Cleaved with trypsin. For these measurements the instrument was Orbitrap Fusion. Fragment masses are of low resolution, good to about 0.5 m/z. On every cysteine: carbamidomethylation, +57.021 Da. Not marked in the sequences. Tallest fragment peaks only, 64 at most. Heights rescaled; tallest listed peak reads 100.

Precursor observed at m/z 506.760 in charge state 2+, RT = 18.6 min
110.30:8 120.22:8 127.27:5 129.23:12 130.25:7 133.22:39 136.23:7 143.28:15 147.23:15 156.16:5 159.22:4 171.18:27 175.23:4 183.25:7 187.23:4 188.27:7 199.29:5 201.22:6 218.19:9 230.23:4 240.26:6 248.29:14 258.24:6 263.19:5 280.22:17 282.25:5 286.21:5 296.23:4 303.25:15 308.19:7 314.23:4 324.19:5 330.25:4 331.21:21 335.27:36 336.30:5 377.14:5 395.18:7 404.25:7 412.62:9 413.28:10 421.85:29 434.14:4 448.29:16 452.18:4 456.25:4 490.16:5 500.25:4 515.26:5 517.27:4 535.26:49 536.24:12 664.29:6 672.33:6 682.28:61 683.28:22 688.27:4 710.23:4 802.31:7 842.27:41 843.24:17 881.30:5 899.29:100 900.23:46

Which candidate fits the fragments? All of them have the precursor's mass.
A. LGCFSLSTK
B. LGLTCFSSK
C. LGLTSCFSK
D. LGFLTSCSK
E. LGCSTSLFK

A, LGCFSLSTK. The counts of b and y ions that match are 11 for A, 6 for B, 6 for C, 5 for D and 7 for E.

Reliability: near certain, 99%
Peaks accounted for:
120.22: imm(F)
129.23: y1-H2O
143.28: a2
147.23: y1
171.18: b2
230.23: y2-H2O
248.29: y2
303.25: a3
331.21: b3
335.27: y3
421.85: y7++
448.29: y4
517.27: y5-H2O
535.26: y5
536.24: y5 M+1
682.28: y6
683.28: y6 M+1
842.27: y7
843.24: y7 M+1
899.29: y8
900.23: y8 M+1